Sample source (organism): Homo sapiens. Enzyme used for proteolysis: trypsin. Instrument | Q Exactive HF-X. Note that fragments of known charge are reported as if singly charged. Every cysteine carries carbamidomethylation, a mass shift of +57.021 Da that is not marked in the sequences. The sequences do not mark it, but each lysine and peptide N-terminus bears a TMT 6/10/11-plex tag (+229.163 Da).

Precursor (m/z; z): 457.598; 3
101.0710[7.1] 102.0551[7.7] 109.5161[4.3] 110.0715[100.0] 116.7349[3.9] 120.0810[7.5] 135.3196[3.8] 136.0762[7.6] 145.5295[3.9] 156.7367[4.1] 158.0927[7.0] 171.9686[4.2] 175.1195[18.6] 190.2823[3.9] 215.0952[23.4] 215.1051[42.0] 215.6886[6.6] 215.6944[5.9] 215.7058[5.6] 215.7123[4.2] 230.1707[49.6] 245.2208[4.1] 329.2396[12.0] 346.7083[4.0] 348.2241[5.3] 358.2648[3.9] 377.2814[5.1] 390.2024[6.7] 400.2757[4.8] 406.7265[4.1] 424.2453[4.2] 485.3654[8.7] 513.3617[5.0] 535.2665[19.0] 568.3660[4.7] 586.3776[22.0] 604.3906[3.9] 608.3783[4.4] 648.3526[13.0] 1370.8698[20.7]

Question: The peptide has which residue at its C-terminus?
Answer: That is arginine (R).

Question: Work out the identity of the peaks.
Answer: 175.12 y1 | 535.27 y4 | 648.35 y5 | 329.24 b1 | 586.38 b4 | 158.09 y1-NH3 | 568.37 b4-H2O | 101.07 Imm-Q | 110.07 Imm-H | 230.17 whole tag

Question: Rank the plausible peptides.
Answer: {"VLSGHLMQTR": "99%"}

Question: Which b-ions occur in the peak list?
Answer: b1 and b4.

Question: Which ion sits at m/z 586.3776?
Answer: Ion b4 is the peak at m/z 586.3776: the first 4 residues (VLSG), charge 1+.

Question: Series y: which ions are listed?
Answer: y1, y4 and y5.

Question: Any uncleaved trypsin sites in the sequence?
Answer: The peptide contains none.